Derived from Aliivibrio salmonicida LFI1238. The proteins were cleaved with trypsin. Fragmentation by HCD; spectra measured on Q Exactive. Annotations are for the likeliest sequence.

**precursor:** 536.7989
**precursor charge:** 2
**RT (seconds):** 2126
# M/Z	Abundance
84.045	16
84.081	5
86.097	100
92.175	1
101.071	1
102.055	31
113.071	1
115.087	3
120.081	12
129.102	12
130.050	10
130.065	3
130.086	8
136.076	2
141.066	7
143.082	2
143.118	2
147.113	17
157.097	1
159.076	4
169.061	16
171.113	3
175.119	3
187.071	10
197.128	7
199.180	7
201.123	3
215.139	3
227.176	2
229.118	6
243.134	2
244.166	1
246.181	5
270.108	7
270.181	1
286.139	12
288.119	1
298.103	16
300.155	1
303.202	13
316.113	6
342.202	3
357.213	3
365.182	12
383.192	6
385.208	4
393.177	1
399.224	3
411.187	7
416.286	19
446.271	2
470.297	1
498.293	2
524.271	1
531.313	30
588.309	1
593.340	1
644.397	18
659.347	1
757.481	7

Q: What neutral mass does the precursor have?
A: By the relation M = (m/z − 1.00728) × 2, M is 1071.583 Da.

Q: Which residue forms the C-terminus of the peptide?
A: Lysine, i.e. K.

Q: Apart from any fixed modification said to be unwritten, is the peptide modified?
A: The answer is no.

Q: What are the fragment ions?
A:
y1 +K: 147.113
y2 +V: 246.181
y3 +G: 303.202
y4 +L: 416.286
y5 +D: 531.313
y6 +I: 644.397
y7 +L: 757.481
b2 +EG: 187.071
b3 +E: 316.113
y1-H2O: 129.102
y1-NH3: 130.086
b2-H2O: 169.061
b3-H2O: 298.103
b4-H2O: 411.187
b5-H2O: 524.271
a1: 102.055
a2: 159.076
a3: 288.119
internal-LG-CO: 143.118
internal-GV: 157.097
internal-LG: 171.113
internal-LI-CO: 199.180
internal-ID-CO: 201.123
internal-EL-CO: 215.139
internal-LI: 227.176
internal-ID: 229.118
internal-EL: 243.134
internal-LGV: 270.181
internal-DLG: 286.139
internal-GEL: 300.155
internal-LID: 342.202
internal-DLGV: 385.208
internal-IDLG: 399.224
E-H2O immonium: 84.045
K-NH3 immonium: 84.081
L/I immonium: 86.097

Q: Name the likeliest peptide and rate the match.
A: EGELIDLGVK
Conf.: 99%
Could also be: none

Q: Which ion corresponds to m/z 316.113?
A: That's b3 at m/z 316.113, in other words the first 3 residues (EGE), charge 1+.

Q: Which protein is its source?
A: Protein RecA (recA, B6ENH8), residues 270 to 279.

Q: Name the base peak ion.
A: The peak at m/z 86.097 is the ion L/I immonium, which here means the immonium ion of leucine or isoleucine.